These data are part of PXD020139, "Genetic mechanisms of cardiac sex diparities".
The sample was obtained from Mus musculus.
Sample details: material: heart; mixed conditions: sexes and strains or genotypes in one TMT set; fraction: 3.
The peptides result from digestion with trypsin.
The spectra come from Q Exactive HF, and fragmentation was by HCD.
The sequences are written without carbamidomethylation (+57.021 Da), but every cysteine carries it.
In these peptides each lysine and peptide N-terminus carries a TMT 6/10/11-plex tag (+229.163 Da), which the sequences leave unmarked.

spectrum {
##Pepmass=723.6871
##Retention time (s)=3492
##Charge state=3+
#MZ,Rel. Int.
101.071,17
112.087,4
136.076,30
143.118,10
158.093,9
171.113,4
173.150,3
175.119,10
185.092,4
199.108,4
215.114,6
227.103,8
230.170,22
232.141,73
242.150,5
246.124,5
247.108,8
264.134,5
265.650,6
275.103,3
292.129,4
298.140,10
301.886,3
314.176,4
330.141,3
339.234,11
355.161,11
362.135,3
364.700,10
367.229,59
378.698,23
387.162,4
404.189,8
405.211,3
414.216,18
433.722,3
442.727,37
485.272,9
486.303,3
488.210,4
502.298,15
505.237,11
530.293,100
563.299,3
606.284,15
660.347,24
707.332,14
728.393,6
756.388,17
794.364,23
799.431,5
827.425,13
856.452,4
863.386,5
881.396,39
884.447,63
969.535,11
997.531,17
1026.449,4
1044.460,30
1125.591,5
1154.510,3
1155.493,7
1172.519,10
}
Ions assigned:
y1	175.119
y2	232.141
y4	404.189
y5	505.237
y6	606.284
y7	707.332
y8	794.364
y9	881.396
y10	1044.460
y11	1172.519
b1	367.229
b2	530.293
b2++	265.650
b3++	314.176
b4	756.388
b4++	378.698
b5	827.425
b5++	414.216
b6	884.447
b6++	442.727
b7	997.531
b8	1125.591
b8++	563.299
y1-NH3	158.093
y2-NH3	215.114
y3-NH3	330.141
y4-NH3	387.162
y5-NH3	488.210
y9-H2O	863.386
y10-H2O	1026.449
y11-H2O	1154.510
y11-NH3	1155.493
b5-H2O++	405.211
b6-H2O++	433.722
a1	339.234
a2	502.298
a4	728.393
a5	799.431
a6	856.452
a7	969.535
internal GI-CO	143.118
internal GI	171.113
internal PE-CO	199.108
internal PE	227.103
internal IQ	242.150
internal QY-CO	264.134
internal QY	292.129
internal PEA	298.140
internal PEAG	355.161
imm. Q	101.071
imm. R-NH3	112.087
imm. Y	136.076
intact tag	230.170
Rank 1: HYPEAGIQYSSTTTGDGR
Match confidence: 0.99
Modifications: only the fixed ones
Chemical formula: C90[13C]4H142N25[15N]O33
Intensity explained: 92%
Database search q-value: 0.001
Species: Mus musculus
Neutral mass: 2168.039 Da
Residues whose order the peaks leave open: G15-D16